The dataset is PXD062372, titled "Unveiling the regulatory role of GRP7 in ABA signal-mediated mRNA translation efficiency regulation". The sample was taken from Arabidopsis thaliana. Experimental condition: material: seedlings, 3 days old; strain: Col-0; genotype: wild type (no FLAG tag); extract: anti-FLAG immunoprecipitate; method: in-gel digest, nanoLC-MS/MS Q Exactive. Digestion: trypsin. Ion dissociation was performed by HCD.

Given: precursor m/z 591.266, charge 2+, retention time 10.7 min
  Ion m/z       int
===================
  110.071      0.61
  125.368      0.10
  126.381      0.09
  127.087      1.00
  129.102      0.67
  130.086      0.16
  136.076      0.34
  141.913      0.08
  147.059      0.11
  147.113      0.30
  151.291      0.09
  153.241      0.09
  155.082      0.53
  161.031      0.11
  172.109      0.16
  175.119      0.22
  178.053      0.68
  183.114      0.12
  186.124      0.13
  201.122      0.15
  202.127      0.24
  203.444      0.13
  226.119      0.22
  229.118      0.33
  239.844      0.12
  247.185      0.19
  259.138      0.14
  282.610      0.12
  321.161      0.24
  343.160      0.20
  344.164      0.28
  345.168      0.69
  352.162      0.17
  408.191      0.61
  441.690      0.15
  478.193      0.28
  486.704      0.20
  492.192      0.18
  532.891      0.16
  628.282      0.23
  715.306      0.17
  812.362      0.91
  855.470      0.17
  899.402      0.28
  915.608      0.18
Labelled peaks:
m/z 127.09: a(2)
m/z 129.10: y(1)-H2O
m/z 130.09: y(1)-NH3
m/z 136.08: imm. Y
m/z 147.11: y(1)
m/z 155.08: b(2)
m/z 226.12: internal-PQ
m/z 321.16: y(2)
m/z 352.16: b(4)-H2O
m/z 408.19: y(3)
m/z 441.69: y(8)-NH3++
m/z 628.28: y(5)
m/z 715.31: y(6)
m/z 812.36: y(7)
m/z 899.40: y(8)
Interpretation: GPQSPSGYSC[Propionamide]K
Certainty: good
Modified residues: propionamide on C10 | Molecular formula: C49H76N14O18S | Calculated monoisotopic mass: 1180.5183 Da | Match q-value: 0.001